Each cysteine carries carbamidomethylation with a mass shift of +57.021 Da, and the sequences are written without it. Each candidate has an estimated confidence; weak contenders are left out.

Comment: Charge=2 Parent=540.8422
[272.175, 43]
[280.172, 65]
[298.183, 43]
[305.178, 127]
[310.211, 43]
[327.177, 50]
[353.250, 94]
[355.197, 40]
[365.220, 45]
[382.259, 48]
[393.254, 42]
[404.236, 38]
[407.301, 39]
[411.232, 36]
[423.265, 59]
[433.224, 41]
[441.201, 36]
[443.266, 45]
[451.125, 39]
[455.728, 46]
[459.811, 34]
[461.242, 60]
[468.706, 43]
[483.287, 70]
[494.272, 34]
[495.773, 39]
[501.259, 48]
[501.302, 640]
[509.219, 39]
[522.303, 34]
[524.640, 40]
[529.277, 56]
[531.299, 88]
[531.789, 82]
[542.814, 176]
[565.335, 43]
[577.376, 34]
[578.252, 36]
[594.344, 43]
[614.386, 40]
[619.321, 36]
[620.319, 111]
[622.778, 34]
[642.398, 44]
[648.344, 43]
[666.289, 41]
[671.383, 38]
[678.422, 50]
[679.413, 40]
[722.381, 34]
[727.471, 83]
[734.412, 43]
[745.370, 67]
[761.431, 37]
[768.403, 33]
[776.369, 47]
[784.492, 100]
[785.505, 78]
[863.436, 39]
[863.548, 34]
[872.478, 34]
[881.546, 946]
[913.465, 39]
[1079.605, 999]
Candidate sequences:
- AKPGLLPVTGK, 99%
Modifications: none
Theoretical neutral mass: 1079.6703 Da
Precursor error: -0.4 ppm
Matched intensity: 36%
Bonds covered: 6 of 10
Protein's organism: Caulobacter vibrioides
Precursor neutral mass: 1079.670 Da
Residues the ladder does not order: A1-K2, P7-V8, T9-K11
Peak identities:
305.18	y3
310.21	LPV internal
355.20	PVTG internal
483.29	y5-H2O
501.30	y5
614.39	y6
727.47	y7
784.49	y8
881.55	y9

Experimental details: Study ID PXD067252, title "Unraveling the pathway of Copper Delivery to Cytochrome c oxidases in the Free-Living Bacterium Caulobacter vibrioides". The sample was obtained from Caulobacter vibrioides NA1000. Recorded for this sample: strain: NA1000; material: whole cells. Protein cleavage by trypsin. The data come from timsTOF Pro.